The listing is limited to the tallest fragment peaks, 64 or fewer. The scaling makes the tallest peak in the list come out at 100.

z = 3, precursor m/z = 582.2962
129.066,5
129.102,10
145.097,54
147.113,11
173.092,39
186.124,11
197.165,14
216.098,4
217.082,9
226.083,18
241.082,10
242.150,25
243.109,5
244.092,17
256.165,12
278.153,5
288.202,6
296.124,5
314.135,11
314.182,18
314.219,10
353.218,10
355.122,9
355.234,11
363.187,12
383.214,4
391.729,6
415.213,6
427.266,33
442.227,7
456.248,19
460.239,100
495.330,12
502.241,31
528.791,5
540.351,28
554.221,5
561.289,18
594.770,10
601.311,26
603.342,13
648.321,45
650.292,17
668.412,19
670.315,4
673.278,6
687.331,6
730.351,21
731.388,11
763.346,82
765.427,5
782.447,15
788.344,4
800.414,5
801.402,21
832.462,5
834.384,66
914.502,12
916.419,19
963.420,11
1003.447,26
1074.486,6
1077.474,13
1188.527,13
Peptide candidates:
1. (+57.02)-KQILQNEADSTPSEK | 0.65
2. K(+57.02)QILQNEADSTPSEK | 0.25
The doubt is over which residue is modified.
Labelled peaks for the leading candidate: 129.10 y1-H2O | 147.11 y1 | 173.09 y3-H2O^2+ | 186.12 b1 | 216.10 internal-NE-CO | 217.08 internal-SE | 226.08 internal-NE-H2O | 242.15 internal-QI | 243.11 internal-QN | 244.09 internal-NE | 296.12 internal-PSE-H2O | 314.14 internal-PSE | 314.18 b2 | 355.23 internal-QIL | 363.19 y3 | 383.21 b6-NH3^2+ | 391.73 b6^2+ | 427.27 b3 | 442.23 y4-H2O | 456.25 b7^2+ | 460.24 y4 | 540.35 b4 | 561.29 y5 | 648.32 y6 | 668.41 b5 | 763.35 y7 | 765.43 b6-NH3 | 782.45 b6 | 834.38 y8 | 963.42 y9 | 1077.47 y10

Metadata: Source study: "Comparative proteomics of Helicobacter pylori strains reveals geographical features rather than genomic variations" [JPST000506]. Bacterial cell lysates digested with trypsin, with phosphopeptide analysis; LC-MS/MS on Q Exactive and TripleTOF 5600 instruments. Recorded for this sample: organism: Helicobacter pylori. The digestion used trypsin.